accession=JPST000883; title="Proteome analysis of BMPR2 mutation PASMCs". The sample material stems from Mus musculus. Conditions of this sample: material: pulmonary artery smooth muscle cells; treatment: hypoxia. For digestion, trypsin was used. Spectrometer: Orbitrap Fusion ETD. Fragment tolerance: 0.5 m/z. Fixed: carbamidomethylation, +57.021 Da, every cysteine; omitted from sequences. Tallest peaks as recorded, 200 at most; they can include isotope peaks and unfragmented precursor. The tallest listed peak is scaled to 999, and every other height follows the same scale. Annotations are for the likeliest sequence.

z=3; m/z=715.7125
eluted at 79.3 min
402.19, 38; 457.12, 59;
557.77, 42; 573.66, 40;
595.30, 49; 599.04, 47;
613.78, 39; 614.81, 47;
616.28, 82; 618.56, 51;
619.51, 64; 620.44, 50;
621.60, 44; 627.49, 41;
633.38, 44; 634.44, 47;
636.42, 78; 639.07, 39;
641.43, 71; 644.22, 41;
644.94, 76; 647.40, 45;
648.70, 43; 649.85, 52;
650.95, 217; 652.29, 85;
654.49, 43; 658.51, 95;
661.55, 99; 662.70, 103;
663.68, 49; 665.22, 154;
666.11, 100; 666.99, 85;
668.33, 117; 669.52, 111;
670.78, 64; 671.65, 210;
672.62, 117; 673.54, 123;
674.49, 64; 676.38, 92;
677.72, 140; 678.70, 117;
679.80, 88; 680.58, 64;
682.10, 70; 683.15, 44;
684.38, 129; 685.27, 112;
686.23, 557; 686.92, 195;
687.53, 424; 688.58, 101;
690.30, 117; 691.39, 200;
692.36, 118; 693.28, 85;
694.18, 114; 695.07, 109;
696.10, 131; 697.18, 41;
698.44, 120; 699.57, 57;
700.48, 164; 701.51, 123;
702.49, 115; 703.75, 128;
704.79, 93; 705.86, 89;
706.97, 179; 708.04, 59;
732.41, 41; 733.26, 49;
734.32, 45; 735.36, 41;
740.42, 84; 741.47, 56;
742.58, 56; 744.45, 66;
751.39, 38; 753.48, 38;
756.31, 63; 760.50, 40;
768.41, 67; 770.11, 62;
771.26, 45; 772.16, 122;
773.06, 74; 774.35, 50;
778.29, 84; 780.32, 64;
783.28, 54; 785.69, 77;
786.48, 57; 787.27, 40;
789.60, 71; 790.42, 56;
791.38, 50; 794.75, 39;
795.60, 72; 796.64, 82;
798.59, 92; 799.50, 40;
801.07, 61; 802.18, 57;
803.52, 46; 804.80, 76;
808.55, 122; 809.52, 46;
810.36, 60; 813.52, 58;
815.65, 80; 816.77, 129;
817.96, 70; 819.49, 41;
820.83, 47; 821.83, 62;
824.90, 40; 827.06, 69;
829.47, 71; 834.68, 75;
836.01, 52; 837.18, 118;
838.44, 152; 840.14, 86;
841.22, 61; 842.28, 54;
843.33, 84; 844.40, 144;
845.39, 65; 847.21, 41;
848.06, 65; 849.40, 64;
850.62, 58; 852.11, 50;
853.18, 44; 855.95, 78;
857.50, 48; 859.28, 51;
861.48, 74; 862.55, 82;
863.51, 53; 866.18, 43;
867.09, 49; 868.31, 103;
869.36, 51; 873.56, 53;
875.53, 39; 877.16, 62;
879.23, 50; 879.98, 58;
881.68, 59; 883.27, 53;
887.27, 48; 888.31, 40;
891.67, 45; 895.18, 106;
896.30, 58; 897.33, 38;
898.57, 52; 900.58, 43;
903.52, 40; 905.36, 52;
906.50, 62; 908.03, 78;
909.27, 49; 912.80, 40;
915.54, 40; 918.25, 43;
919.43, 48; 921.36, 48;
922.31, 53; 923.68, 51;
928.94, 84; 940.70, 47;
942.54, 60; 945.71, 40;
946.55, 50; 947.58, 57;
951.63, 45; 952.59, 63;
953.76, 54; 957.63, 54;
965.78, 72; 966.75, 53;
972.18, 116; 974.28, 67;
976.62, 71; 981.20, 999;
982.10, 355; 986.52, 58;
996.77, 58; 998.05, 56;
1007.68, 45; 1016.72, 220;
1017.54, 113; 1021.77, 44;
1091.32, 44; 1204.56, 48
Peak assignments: 616.28 = y5 | 744.45 = y6 +Q | 857.50 = y7 +L | 650.95 = y11++ | 772.16 = y13++ +EI | 895.18 = y15++ +DM | 981.20 = y17++ +GD | 1016.72 = y18++ +A | 928.94 = b17++
Suggested sequence: LAGDDMEISVKELQTILNR
ID confidence: 99%
Error: +0.4 ppm
Explained intensity: 12%
Backbone bonds with an ion: 9 of 18
Protein: Calpain-1 catalytic subunit (Capn1, O35350)
Protein's organism: Mus musculus
Observed mass: 2144.116 Da
Residues whose order the peaks leave open: G3-D4, D5-M6, E7-I8, S9-E12, T15-L17, N18-R19